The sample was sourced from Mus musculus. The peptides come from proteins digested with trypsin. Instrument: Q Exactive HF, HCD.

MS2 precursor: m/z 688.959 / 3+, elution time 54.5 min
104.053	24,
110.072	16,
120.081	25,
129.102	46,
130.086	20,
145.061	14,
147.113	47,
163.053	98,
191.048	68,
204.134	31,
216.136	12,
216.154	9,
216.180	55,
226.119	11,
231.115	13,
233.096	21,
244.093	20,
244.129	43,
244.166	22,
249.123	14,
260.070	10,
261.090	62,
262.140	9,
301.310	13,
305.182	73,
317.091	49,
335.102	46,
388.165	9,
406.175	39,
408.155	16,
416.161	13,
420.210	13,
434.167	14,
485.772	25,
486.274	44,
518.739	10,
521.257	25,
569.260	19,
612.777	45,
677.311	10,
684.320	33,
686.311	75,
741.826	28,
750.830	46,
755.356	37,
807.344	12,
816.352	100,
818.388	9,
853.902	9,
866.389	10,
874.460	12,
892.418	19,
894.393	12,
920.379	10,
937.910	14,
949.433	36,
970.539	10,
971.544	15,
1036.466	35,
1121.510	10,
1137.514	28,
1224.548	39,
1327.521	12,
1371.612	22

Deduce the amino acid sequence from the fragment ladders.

The precursor m/z of 688.959 at charge 3+ translates to a neutral mass of 2063.855 Da.

y series | from C-terminus | start H2O + H+ (19.018):
y1 147.113: +128.095 = K
y2 204.134: +57.021 = G
y3 305.182: +101.048 = T
y4 420.210: +115.028 = D
y5 521.257: +101.047 = T
y6 684.320: +163.063 = Y
y7 755.356: +71.036 = A
y8 892.418: +137.062 = H
y9 949.433: +57.015 = G
y10 1036.466: +87.033 = S
y11 1137.514: +101.048 = T
y12 1224.548: +87.034 = S
y13 1371.612: +147.064 = F
From the end of the y ladder to the whole peptide (MH+): 693.25 = a gap that this step does not resolve

b series (read from the N-terminus; start 1.007, a proton):
b2 191.048: +190.041 = a mass that would fit C + S
b4 335.102: +144.054 = a mass that would fit G + S
b5 434.167: +99.065 = V

b 434.167 plus y 1371.612 differs from the neutral mass plus two protons by 260.09 = a mass that would fit E + M

Putting the steps together: <190.041><144.054>V<260.09>FSTSGHAYTDTGK. This is not a full sequence.

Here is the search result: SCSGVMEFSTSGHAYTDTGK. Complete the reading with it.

190.041: SC, 190.041 by calculation
144.054: SG, 144.053 by calculation
260.09: ME, 260.083 by calculation
Its calculated mass is 2063.856 Da, and the precursor gives 2063.855.

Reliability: 0.99
Ions assigned:
104.053 → M immonium
110.072 → H immonium
120.081 → F immonium
129.102 → y1-H2O
130.086 → y1-NH3
145.061 → internal-SG
147.113 → y1
163.053 → a2
191.048 → b2
204.134 → y2
226.119 → internal-SGV-H2O
231.115 → internal-VM
233.096 → internal-ME-CO
244.129 → internal-SGV
260.070 → b3-H2O
261.090 → internal-ME
305.182 → y3
317.091 → b4-H2O
335.102 → b4
406.175 → a5
408.155 → internal-MEF
416.161 → b5-H2O
420.210 → y4
434.167 → b5
518.739 → y10^2+
521.257 → y5
569.260 → y11^2+
612.777 → y12^2+
677.311 → y13-H2O^2+
684.320 → y6
686.311 → y13^2+
741.826 → y14-H2O^2+
750.830 → y14^2+
755.356 → y7
807.344 → y15-H2O^2+
816.352 → y15^2+
892.418 → y8
894.393 → y17^2+
937.910 → y18^2+
949.433 → y9
1036.466 → y10
1137.514 → y11
1224.548 → y12
1371.612 → y13